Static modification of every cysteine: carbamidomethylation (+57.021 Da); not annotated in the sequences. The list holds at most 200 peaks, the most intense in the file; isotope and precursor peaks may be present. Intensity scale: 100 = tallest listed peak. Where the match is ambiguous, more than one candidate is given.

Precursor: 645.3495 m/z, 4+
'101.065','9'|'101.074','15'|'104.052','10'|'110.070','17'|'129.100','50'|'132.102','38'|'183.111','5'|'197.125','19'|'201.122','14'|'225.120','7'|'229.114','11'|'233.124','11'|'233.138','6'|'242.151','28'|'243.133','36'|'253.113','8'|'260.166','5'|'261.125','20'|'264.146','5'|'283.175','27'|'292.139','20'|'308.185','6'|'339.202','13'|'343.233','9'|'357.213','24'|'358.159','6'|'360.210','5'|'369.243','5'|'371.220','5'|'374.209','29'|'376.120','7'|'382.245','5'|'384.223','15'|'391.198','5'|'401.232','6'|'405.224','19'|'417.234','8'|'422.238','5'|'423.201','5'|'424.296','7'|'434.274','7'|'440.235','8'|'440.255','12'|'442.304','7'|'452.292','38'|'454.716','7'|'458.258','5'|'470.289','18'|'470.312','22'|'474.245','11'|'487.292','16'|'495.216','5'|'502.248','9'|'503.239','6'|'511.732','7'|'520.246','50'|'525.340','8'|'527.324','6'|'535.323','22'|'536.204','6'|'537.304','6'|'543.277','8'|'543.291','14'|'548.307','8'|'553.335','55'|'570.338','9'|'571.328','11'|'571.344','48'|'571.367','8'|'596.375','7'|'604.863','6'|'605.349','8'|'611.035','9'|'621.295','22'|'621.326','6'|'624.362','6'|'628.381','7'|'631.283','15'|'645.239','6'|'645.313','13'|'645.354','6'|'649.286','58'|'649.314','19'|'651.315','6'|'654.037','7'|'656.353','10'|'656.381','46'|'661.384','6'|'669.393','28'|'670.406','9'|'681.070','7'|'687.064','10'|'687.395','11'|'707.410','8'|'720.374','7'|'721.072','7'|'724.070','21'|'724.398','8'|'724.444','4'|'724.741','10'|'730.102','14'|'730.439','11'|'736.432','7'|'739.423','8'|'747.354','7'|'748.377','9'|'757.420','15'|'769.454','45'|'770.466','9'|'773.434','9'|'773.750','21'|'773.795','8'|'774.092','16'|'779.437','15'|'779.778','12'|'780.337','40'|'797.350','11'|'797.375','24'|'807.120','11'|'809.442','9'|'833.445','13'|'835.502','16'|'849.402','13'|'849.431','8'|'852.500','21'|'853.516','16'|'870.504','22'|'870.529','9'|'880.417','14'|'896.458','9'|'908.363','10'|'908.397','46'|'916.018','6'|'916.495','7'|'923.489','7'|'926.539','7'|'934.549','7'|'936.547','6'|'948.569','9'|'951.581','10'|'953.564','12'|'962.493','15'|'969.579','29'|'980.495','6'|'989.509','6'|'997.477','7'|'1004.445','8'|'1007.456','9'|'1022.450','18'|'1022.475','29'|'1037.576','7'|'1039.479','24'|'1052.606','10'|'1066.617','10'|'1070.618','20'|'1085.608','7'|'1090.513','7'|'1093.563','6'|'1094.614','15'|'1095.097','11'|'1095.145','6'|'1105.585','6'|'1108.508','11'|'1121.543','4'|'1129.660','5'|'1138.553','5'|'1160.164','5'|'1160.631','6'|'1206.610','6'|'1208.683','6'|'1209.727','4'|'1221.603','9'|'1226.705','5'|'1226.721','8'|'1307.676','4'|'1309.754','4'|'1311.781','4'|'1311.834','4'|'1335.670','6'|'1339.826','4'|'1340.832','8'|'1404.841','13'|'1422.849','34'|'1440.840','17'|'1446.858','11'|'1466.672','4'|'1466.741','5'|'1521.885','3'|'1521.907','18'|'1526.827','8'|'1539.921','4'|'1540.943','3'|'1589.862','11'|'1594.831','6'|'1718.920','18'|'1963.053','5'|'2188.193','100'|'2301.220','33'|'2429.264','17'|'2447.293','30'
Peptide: EVKITPGKPYILTVPGHLDEMQL
Chance of being right: 99%
Molecular formula: C118H192N28O34S | Monoisotopic mass: 2577.3876 Da | Precursor mass error: -7.3 ppm | Explained intensity: 41% | Backbone bonds with an ion: 14 of 22
Ion assignments: {"2188.193": "b20", "553.335": "b5-H2O", "520.246": "y4", "571.344": "b5", "452.292": "b4-H2O", "132.102": "y1", "243.133": "y2-NH3", "1422.849": "b13-H2O", "2301.220": "b21-H2O", "2447.293": "b22", "374.209": "int. PYI", "242.151": "y2-H2O", "283.175": "int. PGK", "1039.479": "y9", "357.213": "b3", "773.750": "b21+++", "292.139": "int. PGH", "405.224": "int. PGHL", "470.289": "b4", "1521.907": "b14-H2O", "1022.450": "y9-NH3", "110.070": "imm H", "1440.840": "b13", "2429.264": "b22-H2O", "487.292": "int. PYIL", "835.502": "b8-H2O", "853.516": "b8", "774.092": "b21+++ M+1", "384.223": "int. TPGK", "1094.614": "b20++", "201.122": "a2", "543.291": "int. PGKPY", "339.202": "b3-H2O", "229.114": "b2", "687.395": "b19+++ M+1", "687.064": "b19+++", "104.052": "imm M", "1221.603": "y11-H2O", "343.233": "int. KIT", "670.406": "b12++", "548.307": "b10-H2O++", "707.410": "b7-H2O", "605.349": "b11-NH3++", "442.304": "a4", "511.732": "y9-NH3++", "376.120": "int. DEM", "1085.608": "b20-H2O++", "1208.683": "b11-H2O", "358.159": "int. LDE", "604.863": "b11-H2O++", "645.354": "precursor++++", "916.018": "b17++", "1335.670": "y12-NH3", "661.384": "b12-H2O++", "391.198": "y3", "1226.705": "b11", "495.216": "int. HLDE", "423.201": "int. GHLD", "1138.553": "y10", "1121.543": "y10-NH3", "1539.921": "b14"}

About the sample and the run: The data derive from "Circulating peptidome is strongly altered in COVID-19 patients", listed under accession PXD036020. This one is from Homo sapiens. Conditions of this sample: material: citrate plasma; extract: peptides (anion exchange enrichment, C18 SPE); clinical group: SARS-CoV-2 negative control. There was no protease digestion in this experiment. For these measurements the instrument was Q Exactive Plus.